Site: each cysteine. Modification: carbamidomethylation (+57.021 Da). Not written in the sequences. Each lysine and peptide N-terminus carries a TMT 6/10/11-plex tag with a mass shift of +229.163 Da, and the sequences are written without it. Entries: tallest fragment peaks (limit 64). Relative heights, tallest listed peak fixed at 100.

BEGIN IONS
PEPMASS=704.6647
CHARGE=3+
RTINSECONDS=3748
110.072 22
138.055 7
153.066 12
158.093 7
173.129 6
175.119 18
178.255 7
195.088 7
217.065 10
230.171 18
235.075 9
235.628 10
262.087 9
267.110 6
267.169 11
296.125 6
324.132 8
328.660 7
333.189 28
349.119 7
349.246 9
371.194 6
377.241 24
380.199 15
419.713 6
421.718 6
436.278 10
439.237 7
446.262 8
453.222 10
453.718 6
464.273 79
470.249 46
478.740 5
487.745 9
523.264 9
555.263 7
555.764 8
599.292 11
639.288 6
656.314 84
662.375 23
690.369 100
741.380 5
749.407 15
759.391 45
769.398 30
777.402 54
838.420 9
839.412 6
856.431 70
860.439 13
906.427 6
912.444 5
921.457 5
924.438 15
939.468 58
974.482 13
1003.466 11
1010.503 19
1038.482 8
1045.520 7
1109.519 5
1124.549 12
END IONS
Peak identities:
y1	175.12
y3	333.19
y4	470.25
y4²⁺	235.63
y5	599.29
y6	656.31
y6²⁺	328.66
y7	769.40
y8	856.43
y9	1003.47
b1	377.24
b2	464.27
b4	690.37
b5	777.40
b6	924.44
b7	1038.48
b8	1109.52
y1-NH3	158.09
y4-NH3	453.22
y6-NH3	639.29
y8-H2O	838.42
y8-H2O²⁺	419.71
y9-CH4SO	939.47
y10-CH4SO	1010.50
y11-CH4SO	1124.55
b2-H2O	446.26
b5-H2O	759.39
b6-CH4SO	860.44
b6-H2O	906.43
b7-CH4SO	974.48
b8-CH4SO	1045.52
a1	349.25
a2	436.28
a4	662.38
a5	749.41
int HG	195.09
int SM(ox)-H2O	217.07
int SM(ox)	235.08
int M(ox)N	262.09
int EH	267.11
int GEH	324.13
int SM(ox)N	349.12
immonium H	110.07
whole tag	230.17
Rank 1: FSPESM(ox)NAM(ox)SIGEHGTR (99%)
Molecular formula: C84[13C]4H139N24[15N]O31S2
Theoretical neutral mass: 2110.9615 Da
Precursor mass error: +5.1 ppm
Species: Desulfitobacterium hafniense
Neutral mass: 2110.972 Da
Residues whose order the peaks leave open: P3-E4, G15-T16

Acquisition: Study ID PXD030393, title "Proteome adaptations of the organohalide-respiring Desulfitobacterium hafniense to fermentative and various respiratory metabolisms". The sample is from Desulfitobacterium hafniense DCB-2. Recorded for this sample: strain: DCB-2; material: cells; extract: OFF-Gel peptide fraction; fraction: 05. Peptides were generated by digestion with trypsin. These are HCD spectra acquired on Orbitrap Fusion Lumos.